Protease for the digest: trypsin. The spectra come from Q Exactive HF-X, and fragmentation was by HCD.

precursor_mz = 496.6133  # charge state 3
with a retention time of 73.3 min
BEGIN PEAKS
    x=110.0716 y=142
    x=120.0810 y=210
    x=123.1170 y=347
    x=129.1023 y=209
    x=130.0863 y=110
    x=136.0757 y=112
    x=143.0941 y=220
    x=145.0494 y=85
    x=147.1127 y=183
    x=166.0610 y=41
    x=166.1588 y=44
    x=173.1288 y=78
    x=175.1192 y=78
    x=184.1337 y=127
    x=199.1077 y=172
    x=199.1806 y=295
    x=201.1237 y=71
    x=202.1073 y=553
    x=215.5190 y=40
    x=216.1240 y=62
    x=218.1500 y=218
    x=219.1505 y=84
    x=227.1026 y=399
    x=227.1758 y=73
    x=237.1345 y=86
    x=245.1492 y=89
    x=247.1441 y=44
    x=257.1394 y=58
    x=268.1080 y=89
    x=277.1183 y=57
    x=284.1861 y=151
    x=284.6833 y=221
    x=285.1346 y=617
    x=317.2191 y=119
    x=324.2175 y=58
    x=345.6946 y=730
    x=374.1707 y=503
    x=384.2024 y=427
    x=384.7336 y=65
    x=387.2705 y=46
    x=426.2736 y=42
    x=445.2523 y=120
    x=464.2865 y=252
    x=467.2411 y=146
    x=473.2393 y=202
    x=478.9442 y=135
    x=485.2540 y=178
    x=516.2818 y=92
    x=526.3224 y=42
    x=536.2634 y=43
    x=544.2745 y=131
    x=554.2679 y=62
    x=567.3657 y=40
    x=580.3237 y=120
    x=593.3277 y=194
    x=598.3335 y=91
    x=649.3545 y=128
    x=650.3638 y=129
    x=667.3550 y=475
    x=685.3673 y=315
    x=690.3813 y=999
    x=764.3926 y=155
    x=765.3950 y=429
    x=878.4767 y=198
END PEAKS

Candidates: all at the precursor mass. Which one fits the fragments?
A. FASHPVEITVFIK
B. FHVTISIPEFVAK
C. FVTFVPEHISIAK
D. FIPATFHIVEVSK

Select B (FHVTISIPEFVAK). Matches (b and y ions) = 1 for A, 12 for B, 3 for C and 1 for D.

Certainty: very strong
Annotated peaks: H immonium 110.07, F immonium 120.08, y1-H2O 129.10, y1-NH3 130.09, y1 147.11, internal-PE-CO 199.11, y2-NH3 201.12, y2 218.15, internal-FV-CO 219.15, internal-PE 227.10, internal-HV 237.13, internal-FV 247.14, a2 257.14, internal-EF 277.12, b2 285.13, y3 317.22, y6++ 345.69, internal-PEF 374.17, b3 384.20, y4 464.29, b4-H2O 467.24, internal-PEFV 473.24, b4 485.25, internal-PEFVA 544.27, b5-H2O 580.32, y5 593.33, b5 598.33, b6-H2O 667.36, b6 685.37, y6 690.38